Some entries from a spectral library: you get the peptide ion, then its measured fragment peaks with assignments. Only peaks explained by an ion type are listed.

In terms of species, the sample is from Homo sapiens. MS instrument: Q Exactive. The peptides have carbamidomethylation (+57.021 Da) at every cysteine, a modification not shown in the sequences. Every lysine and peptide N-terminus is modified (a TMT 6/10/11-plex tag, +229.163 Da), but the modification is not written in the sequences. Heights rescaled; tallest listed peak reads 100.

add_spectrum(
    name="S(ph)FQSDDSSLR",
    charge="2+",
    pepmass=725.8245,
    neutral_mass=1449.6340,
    mz=np.array([101.071, 112.088, 120.081, 157.109, 158.093, 175.119, 230.171, 271.177, 288.203, 375.235, 397.169, 444.258, 446.262, 462.268, 574.319, 577.295, 672.298, 676.836, 776.378, 779.353, 891.406, 1054.478]),
    intensity=np.array([3, 7, 6, 3, 11, 47, 100, 6, 3, 3, 5, 5, 6, 50, 4, 23, 3, 9, 5, 5, 7, 4]),
    assignment=["immonium Q", "immonium R-NH3", "immonium F", "y1-H2O+", "y1-NH3+", "y1+", "whole tag", "y2-NH3+", "y2+", "y3+", "b1+", "y4-H2O+", "b2-H3PO4+", "y4+", "b3-H3PO4+", "y5+", "b3+", "precursor-H3PO4++", "b5-H3PO4+", "y7+", "b6-H3PO4+", "y9+"]
)
ID confidence: secure

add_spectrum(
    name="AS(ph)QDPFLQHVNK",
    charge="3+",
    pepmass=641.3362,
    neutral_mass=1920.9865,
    mz=np.array([101.071, 110.072, 120.081, 209.140, 217.134, 230.170, 237.135, 245.129, 273.212, 301.208, 363.727, 370.229, 376.276, 473.292, 490.319, 498.289, 589.388, 613.315, 711.293, 726.448, 837.482, 857.435, 955.413, 1098.580]),
    intensity=np.array([12, 100, 27, 12, 13, 80, 9, 11, 3, 11, 6, 11, 52, 9, 56, 5, 41, 41, 16, 18, 4, 9, 4, 5]),
    assignment=["immonium Q", "immonium H", "immonium F", "internal HV-CO", "internal PF-CO", "whole tag", "internal HV", "internal PF", "a1+", "b1+", "y4++", "b2-H3PO4+", "y1+", "y2-NH3+", "y2+", "b3-H3PO4+", "y3+", "b4-H3PO4+", "b4+", "y4+", "y5-NH3+", "b6-H3PO4+", "b6+", "b8-H3PO4+"]
)
ID confidence: secure